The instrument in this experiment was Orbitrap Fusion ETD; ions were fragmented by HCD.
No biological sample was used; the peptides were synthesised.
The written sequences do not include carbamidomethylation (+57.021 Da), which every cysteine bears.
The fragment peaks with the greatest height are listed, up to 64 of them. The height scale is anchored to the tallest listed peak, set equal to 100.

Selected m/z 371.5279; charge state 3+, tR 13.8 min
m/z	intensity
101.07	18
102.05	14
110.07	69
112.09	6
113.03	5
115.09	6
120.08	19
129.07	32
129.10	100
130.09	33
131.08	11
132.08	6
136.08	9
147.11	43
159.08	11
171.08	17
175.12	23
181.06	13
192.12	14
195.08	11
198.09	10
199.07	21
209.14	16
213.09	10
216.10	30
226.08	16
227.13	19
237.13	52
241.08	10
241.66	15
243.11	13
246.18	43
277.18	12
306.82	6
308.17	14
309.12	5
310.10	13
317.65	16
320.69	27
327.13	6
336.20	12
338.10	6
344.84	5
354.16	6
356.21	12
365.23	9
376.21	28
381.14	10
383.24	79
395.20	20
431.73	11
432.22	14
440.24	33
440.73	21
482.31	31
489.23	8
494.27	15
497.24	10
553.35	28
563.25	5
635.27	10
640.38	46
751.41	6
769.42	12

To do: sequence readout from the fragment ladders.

The precursor m/z of 371.5279 at charge 3+ translates to a neutral mass of 1111.562 Da.

y ladder (C-terminus first), start = water + proton (19.018):
y1 147.11: +128.09 = K
y2 246.18: +99.07 = V
y3 383.24: +137.06 = H
y4 482.31: +99.07 = V
y5 553.35: +71.04 = A
y6 640.38: +87.03 = S
y7 769.42: +129.04 = E
Delta (MH+ - last y): 343.15 = an unresolved gap

Putting the steps together: <343.15>ESAVHVK. This is not a full sequence.

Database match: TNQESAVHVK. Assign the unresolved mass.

- TNQ: calculated 343.149, observed 343.15
The peptide's calculated mass is 1111.562 Da.

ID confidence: almost certain, 99%
Ion assignments:
- immonium Q, 101.07
- immonium E, 102.05
- immonium H, 110.07
- y(1)-H2O, 129.10
- y(1)-NH3, 130.09
- int(SA-CO), 131.08
- y(1), 147.11
- int(SA), 159.08
- y(3)++, 192.12
- b(2)-H2O, 198.09
- b(2)-NH3, 199.07
- int(VH-CO), 209.14
- b(2), 216.10
- int(VH), 237.13
- y(4)++, 241.66
- int(NQ), 243.11
- y(2), 246.18
- y(5)++, 277.18
- int(AVH), 308.17
- y(6)++, 320.69
- b(3)-NH3, 327.13
- int(VHV), 336.20
- y(3)-H2O, 365.23
- y(7)-H2O++, 376.21
- y(3), 383.24
- int(SAVH), 395.20
- y(8)-H2O++, 440.24
- y(8)-NH3++, 440.73
- y(4), 482.31
- y(5), 553.35
- y(6), 640.38
- y(7)-H2O, 751.41
- y(7), 769.42